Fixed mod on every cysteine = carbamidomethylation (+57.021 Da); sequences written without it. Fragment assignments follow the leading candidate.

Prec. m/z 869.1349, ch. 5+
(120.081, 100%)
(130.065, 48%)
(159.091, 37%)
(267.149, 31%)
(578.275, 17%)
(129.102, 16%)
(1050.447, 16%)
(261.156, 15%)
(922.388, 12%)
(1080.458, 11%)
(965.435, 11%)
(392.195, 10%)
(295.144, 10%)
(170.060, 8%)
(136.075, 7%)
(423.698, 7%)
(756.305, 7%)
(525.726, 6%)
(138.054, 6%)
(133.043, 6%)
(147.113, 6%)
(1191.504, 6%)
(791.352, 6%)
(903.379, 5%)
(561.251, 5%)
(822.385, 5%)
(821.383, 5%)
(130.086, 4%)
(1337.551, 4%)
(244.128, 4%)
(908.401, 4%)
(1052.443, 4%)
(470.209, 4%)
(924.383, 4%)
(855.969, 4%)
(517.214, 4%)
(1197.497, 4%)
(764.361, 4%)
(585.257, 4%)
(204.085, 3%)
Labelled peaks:
immonium F	120.08
y_1-H2O	129.10
y_1-NH3	130.09
immonium C(cam)	133.04
y_1	147.11
immonium W	159.09
y_2-NH3	244.13
y_2	261.16
a_2	267.15
b_2	295.14
y_3	392.20
b_9-NH3 2+	517.21
b_9 2+	525.73
y_4-NH3	561.25
y_4	578.28
y_5	764.36
b_7	791.35
y_6	821.38
y_6 M+1	822.39
y_7	908.40
b_8	922.39
y_8	965.44
b_9	1050.45
y_9	1080.46
y_10-NH3	1191.50
b_10	1197.50
y_11	1337.55
Putative IDs:
  FFTSHNGMQFSTW(+15.99)DNDNDKFEGNCAEQDGSGWWMNK + a calcium ion in place of two protons (+37.947 Da) (site open) - 40%

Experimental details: The origin of the sample is Homo sapiens. Sample details: material: L-PRF conditioned medium; extract: conditioned medium, 3 kDa ultrafiltration. The protease used was trypsin. Mass spectrometer: LTQ Orbitrap Elite. Fragmentation method: HCD.